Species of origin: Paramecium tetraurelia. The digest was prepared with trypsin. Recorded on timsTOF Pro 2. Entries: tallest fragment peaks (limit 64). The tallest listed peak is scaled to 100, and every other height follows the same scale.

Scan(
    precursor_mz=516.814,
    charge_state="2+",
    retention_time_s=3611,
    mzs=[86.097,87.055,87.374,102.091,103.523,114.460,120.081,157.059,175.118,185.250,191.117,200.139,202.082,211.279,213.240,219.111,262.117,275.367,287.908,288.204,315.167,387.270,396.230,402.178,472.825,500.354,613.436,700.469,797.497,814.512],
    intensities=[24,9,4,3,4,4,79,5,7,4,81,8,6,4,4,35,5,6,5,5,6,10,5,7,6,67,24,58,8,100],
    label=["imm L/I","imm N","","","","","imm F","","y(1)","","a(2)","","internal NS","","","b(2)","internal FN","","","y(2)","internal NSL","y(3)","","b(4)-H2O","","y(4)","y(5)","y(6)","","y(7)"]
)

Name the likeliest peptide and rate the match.
AFNSLIVIR
Probability correct: 0.99

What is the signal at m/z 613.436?
m/z 613.436: y(5), the last 5 residues (LIVIR), charge 1+.

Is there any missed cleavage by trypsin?
No missed sites.

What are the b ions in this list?
b2.

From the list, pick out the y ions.
y1, y2, y3, y4, y5, y6 and y7.